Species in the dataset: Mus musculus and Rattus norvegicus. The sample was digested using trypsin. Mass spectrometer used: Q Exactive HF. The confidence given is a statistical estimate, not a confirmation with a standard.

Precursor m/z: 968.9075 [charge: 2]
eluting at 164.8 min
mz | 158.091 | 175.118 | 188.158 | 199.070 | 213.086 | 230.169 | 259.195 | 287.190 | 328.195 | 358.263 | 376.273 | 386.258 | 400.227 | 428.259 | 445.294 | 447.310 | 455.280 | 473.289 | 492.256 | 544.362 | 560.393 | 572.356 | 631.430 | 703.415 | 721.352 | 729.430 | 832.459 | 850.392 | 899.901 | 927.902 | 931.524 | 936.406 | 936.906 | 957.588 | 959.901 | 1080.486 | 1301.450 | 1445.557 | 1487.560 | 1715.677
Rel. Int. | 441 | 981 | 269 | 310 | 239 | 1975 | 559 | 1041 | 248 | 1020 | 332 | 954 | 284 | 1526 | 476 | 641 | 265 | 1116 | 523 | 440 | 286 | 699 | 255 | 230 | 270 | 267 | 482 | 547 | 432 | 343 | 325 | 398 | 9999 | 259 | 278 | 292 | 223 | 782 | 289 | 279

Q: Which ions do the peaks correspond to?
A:
y(1) 175.118
y(4) 492.256
b(1) 287.190
b(2) 386.258
b(3) 473.289
b(4) 572.356
b(5) 721.352
b(6) 850.392
b(8) 1080.486
b(11) 1445.557
y(1)-NH3 158.091
y(3)-NH3 328.195
y(4)-CH4SO 428.259
y(11)-CH4SO 1301.450
y(13)-CH4SO 1487.560
b(3)-H2O 455.280
a(1) 259.195
a(2) 358.263
a(3) 445.294
a(4) 544.362
parent-CH4SO 2+ 936.906
parent-H2O 2+ 959.901
tag ion 230.169

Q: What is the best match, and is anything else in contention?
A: [TMT6plex]-GVSVC[Methylthio]ETEC[Methylthio]TDM[Oxidation]GLR
P(correct): 99%

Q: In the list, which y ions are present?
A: y1 and y4.

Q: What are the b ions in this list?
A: b1, b2, b3, b4, b5, b6, b8 and b11.